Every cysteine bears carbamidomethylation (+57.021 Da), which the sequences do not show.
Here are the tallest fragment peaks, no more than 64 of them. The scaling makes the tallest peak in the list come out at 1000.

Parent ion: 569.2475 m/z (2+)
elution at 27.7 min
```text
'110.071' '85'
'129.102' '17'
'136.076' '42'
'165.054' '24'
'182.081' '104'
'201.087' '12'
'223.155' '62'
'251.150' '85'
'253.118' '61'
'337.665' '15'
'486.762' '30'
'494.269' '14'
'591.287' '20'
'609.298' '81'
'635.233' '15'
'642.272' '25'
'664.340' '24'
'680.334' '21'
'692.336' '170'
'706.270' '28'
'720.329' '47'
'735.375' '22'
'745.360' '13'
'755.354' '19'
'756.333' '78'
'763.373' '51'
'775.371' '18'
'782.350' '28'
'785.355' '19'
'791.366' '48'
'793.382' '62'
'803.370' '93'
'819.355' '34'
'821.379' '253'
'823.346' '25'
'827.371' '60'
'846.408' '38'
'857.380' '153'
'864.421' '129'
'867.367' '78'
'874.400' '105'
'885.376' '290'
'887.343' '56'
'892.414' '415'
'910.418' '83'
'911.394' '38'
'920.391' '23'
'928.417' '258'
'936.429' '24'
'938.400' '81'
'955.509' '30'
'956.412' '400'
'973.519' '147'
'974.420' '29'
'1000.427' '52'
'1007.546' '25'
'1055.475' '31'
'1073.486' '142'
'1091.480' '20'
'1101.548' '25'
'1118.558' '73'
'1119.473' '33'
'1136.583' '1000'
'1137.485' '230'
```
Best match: HLKDDM(ox)EAY
Certainty: 99%
PTMs: oxidation on M6; Molecular formula: C48H72N12O18S; Calculated monoisotopic mass: 1136.4808 Da; Intensity explained: 54%; Protein: TBC1 domain family member 2A (TBC1D2, Q9BYX2); Precursor neutral mass: 1136.480 Da
What each peak is: 110.071 is imm H, 136.076 is imm Y, 182.081 is y1+, 223.155 is a2+, 251.150 is b2+, 253.118 is y2+, 494.269 is b4+, 591.287 is b5-H2O+, 609.298 is b5+, 692.336 is b6-CH4SO+, 756.333 is b6+, 821.379 is b7-CH4SO+, 823.346 is y7-CH4SO+, 857.380 is a7+, 867.367 is b7-H2O+, 885.376 is b7+, 887.343 is y7+, 892.414 is b8-CH4SO+, 928.417 is a8+, 936.429 is y8-CH4SO+, 938.400 is b8-H2O+, 956.412 is b8+, 1000.427 is y8+, 1137.485 is precursor+

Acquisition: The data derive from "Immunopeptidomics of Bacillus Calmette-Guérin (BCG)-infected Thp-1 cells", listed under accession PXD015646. Sample conditions: organism: Homo sapiens infected with Mycobacterium bovis BCG; strain: THP-1; material: macrophage-like cells (PMA-differentiated); treatment: infection with BCG-GFP; extract: HLA class I-bound peptides (W6/32 immunoprecipitation); fraction: pooled even HPLC fractions. Protease digestion: not performed. MS used: Orbitrap Fusion Lumos.